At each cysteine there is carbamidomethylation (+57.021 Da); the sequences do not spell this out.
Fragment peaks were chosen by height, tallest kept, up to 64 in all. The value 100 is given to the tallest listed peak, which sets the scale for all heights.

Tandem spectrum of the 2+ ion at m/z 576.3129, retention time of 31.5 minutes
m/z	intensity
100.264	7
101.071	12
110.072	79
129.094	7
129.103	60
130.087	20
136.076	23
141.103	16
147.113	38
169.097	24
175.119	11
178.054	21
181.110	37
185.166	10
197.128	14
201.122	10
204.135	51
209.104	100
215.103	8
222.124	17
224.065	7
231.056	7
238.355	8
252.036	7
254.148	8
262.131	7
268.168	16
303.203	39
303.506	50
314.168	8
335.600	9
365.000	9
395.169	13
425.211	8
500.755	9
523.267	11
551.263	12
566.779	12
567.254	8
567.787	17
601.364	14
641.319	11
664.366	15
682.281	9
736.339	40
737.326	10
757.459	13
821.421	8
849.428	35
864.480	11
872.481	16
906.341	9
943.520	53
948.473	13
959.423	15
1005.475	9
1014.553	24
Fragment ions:
immonium H 110.072
y1-H2O 129.103
y1-NH3 130.087
y1 147.113
a2 181.110
y2 204.135
b2 209.104
b3-H2O 262.131
y3 303.203
b4 395.169
b10++ 425.211
a6 523.267
b6 551.263
y7 601.364
b9 736.339
y9 757.459
b10 849.428
y10 872.481
y11 943.520
b11 948.473
y12 1014.553
Proposed peptide: HAADGVGGAIVGK
Confidence: almost certain
Formula: C49H82N16O16; Calculated monoisotopic mass: 1150.6095 Da; Error: +1.5 ppm; Bond coverage: 9 of 12; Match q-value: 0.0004; Source protein: 1-(5-phosphoribosyl)-5-[(5-phosphoribosylamino)methylideneamino] imidazole-4-carboxamide isomerase (hisA, A0ABT6TPP7); Location: 214-226; Measured neutral mass: 1150.611 Da

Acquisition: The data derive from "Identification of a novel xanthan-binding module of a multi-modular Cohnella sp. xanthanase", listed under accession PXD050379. Sample: Cohnella sp. Experimental condition: strain: 56 VKM B-36720; genome: JAZDQE000000000; material: culture supernatant (secretome); extract: in-gel tryptic digest. Proteins were digested with trypsin. The instrument in this experiment was Q Exactive HF; ions were fragmented by HCD.